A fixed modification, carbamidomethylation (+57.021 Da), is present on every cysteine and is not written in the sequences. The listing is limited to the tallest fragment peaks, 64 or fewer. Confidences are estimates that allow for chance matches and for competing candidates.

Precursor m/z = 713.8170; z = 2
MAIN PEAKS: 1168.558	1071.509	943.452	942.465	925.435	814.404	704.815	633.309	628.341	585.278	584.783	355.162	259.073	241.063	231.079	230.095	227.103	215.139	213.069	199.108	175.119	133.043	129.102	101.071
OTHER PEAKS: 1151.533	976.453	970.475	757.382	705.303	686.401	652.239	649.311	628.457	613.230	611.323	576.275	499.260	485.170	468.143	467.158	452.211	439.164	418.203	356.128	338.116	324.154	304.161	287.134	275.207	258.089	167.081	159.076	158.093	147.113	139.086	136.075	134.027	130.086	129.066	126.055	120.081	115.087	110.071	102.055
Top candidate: unidentified
Observed mass: 1425.619 Da

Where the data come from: The sample comes from Mus musculus. Sample conditions: genotype: wild type; material: intestine; extract: integral membrane fraction (carbonate-extracted); time: adult. Proteolytic enzyme: trypsin.